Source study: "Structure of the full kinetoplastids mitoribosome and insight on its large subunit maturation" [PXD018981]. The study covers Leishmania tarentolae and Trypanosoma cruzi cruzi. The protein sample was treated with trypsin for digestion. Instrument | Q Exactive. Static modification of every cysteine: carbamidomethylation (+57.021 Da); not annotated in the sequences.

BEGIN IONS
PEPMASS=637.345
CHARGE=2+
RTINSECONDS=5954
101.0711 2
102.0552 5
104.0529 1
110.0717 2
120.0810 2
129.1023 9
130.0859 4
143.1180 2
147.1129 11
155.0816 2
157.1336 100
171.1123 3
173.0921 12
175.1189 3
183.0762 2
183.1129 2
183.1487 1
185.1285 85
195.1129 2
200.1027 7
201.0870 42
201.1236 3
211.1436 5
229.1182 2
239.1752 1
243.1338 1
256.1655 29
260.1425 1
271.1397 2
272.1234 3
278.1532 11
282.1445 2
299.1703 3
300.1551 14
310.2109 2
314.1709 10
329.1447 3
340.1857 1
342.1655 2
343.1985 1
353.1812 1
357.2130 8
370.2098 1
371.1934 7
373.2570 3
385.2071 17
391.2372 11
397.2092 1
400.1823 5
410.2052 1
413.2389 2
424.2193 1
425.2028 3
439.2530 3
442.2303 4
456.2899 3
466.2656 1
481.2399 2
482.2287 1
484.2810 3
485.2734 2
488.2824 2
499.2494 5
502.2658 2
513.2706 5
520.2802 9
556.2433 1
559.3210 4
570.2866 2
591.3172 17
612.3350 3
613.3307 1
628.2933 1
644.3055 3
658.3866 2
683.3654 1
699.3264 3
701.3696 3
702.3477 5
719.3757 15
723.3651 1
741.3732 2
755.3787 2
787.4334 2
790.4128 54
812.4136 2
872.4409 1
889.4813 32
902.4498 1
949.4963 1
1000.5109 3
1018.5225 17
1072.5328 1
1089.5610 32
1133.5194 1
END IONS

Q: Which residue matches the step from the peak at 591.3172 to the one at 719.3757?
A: Observed difference: 128.0585. Matching residue: glutamine (Q). Residue mass: 128.0586.

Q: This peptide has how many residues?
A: A total of 12 residues.

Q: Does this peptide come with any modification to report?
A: The answer is no.

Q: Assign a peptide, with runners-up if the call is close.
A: ALAEVAQAELMK
Posterior probability: 99%

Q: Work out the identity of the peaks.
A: 101.0711 = Q immonium | 102.0552 = E immonium | 104.0529 = M immonium | 129.1023 = y1-H2O | 130.0859 = y1-NH3 | 143.1180 = internal-VA-CO | 147.1129 = y1 | 157.1336 = a2 | 171.1123 = internal-VA | 173.0921 = internal-AE-CO | 183.0762 = internal-AE-H2O | 185.1285 = b2 | 200.1027 = internal-AQ | 201.0870 = internal-AE | 201.1236 = internal-EV-CO | 229.1182 = internal-EV | 243.1338 = internal-EL | 256.1655 = b3 | 260.1425 = y2-H2O | 271.1397 = internal-AQA | 278.1532 = y2 | 282.1445 = internal-AEV-H2O | 299.1703 = internal-VAQ | 300.1551 = internal-AEV | 314.1709 = internal-LAE | 329.1447 = internal-QAE | 357.2130 = a4 | 370.2098 = internal-VAQA | 371.1934 = internal-AEVA | 385.2071 = b4 | 391.2372 = y3 | 400.1823 = internal-AQAE | 413.2389 = internal-LAEV | 442.2303 = internal-QAEL | 466.2656 = b5-H2O | 484.2810 = b5 | 502.2658 = y4-H2O | 520.2802 = y4 | 591.3172 = y5 | 683.3654 = b7 | 701.3696 = y6-H2O | 702.3477 = y6-NH3 | 719.3757 = y6 | 790.4128 = y7 | 889.4813 = y8 | 1000.5109 = y9-H2O | 1018.5225 = y9 | 1072.5328 = y10-NH3 | 1089.5610 = y10
Probable second peptide in the scan: KADNHEDLFSEKCADEVADVVR, 4+, precursor 637.55. Ions: 175.1189 = y1 | 373.2570 = y3 | 488.2824 = y4 | 559.3210 = y5 | 658.3866 = y6 | 787.4334 = y7 | 1133.5194 = y10